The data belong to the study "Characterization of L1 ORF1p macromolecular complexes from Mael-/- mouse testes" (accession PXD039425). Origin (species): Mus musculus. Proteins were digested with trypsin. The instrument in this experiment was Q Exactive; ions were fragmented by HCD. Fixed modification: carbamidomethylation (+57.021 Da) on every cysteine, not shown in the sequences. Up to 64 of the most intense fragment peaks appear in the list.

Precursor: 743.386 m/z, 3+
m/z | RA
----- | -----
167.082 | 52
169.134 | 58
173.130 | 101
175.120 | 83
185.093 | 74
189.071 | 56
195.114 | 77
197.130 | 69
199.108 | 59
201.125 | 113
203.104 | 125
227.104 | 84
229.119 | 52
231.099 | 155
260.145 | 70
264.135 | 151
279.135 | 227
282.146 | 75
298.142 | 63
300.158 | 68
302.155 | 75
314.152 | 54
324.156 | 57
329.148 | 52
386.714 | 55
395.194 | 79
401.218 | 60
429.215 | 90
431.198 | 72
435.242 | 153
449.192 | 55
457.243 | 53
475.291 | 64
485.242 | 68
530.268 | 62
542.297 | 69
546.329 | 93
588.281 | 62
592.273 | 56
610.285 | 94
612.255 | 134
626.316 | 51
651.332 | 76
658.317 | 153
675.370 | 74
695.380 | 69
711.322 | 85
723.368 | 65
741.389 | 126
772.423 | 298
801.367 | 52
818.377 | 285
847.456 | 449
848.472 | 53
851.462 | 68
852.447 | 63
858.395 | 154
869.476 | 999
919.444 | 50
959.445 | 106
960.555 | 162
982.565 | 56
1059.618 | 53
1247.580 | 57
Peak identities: y4 = 475.29, y5 = 546.33, y6 = 675.37, y7 = 772.42, y7^2 = 386.71, y8 = 869.48, y8^2 = 435.24, y9 = 982.57, b2 = 231.10, b7 = 818.38, y8-H2O = 851.46, y8-NH3 = 852.45, a2 = 203.10, internal-PPS-H2O = 264.14, internal-PPS = 282.15, internal-EAP = 298.14, internal-PPE = 324.16, internal-QEA = 329.15, internal-EAPP = 395.19, internal-PPSF = 429.22, internal-KQEA = 457.24, internal-PPSFL = 542.30, internal-PPEASQ = 610.29, internal-PEASQL = 626.32
Proposed sequence: TEMKQEAPPSFLPPEASQLK, fairly high
PTMs: none | Matched intensity: 48% | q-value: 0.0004 | Organism: Mus musculus | Order not fixed by the main ion series: T1-E2, M3-A7, P8-F11, S17-K20